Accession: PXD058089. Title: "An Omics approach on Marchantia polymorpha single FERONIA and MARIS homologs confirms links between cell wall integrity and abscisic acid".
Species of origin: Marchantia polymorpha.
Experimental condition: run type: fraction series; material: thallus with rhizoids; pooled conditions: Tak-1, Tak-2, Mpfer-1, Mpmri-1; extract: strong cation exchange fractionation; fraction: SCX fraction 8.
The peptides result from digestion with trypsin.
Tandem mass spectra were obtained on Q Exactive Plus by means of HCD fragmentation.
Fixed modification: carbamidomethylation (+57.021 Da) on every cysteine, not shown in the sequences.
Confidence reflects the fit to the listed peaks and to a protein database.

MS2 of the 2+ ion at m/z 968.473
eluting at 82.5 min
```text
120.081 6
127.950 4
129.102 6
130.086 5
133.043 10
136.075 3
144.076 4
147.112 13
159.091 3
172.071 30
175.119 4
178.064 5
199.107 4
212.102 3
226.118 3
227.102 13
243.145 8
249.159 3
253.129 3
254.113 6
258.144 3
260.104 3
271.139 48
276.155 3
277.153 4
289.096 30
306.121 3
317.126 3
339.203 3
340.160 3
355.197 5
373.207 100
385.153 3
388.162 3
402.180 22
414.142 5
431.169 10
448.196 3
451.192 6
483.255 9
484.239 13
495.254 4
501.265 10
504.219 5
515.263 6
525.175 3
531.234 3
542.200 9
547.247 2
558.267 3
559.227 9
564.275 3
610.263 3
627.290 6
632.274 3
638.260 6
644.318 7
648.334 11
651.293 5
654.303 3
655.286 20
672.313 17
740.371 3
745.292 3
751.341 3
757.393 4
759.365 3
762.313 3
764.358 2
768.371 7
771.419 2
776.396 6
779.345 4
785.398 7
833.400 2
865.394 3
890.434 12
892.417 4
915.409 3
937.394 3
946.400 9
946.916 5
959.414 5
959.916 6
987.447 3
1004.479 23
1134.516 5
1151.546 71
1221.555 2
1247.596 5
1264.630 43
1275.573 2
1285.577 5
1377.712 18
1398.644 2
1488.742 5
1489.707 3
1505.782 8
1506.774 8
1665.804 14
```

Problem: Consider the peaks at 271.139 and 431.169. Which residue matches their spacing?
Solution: The interval measures 160.030 and matches cysteine (C) with carbamidomethylation, residue mass 160.031.

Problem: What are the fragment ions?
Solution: 147.112 is y1 +K; 276.155 is y2 +E; 373.207 is y3 +P; 501.265 is y4 +Q; 648.334 is y5 +F; 776.396 is y6 +Q; 890.434 is y7 +N; 1004.479 is y8 +N; 1151.546 is y9 +F; 1264.630 is y10 +I; 1377.712 is y11 +L; 1505.782 is y12 +Q; 1665.804 is y13 +C; 833.400 is y13²⁺; 172.071 is b2 +NG; 271.139 is b3 +V; 431.169 is b4 +C; 559.227 is b5 +Q; 672.313 is b6 +L; 785.398 is b7 +I; 129.102 is y1-H2O; 130.086 is y1-NH3; 258.144 is y2-H2O; 355.197 is y3-H2O; 483.255 is y4-H2O; 484.239 is y4-NH3; 759.365 is y6-NH3; 987.447 is y8-NH3; 1134.516 is y9-NH3; 1247.596 is y10-NH3; 1488.742 is y12-NH3; 253.129 is b3-H2O; 254.113 is b3-NH3; 414.142 is b4-NH3; 542.200 is b5-NH3; 654.303 is b6-H2O; 655.286 is b6-NH3; 768.371 is b7-NH3; 144.076 is a2; 243.145 is a3; 531.234 is a5; 644.318 is a6; 199.107 is internal PE-CO; 226.118 is internal QP; 227.102 is internal PE; 260.104 is internal VC; 289.096 is internal CQ; 317.126 is internal GVC; 388.162 is internal VCQ; 402.180 is internal CQL; 504.219 is internal FNNQ; 515.263 is internal CQLI; 120.081 is imm F; 133.043 is imm C(cam); 1506.774 is y12 M+1

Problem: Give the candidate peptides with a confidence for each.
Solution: NGVCQLIFNNQFQPEK (very high, 99%)

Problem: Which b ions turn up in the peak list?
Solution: b2, b3, b4, b5, b6 and b7.

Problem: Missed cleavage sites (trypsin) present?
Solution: No.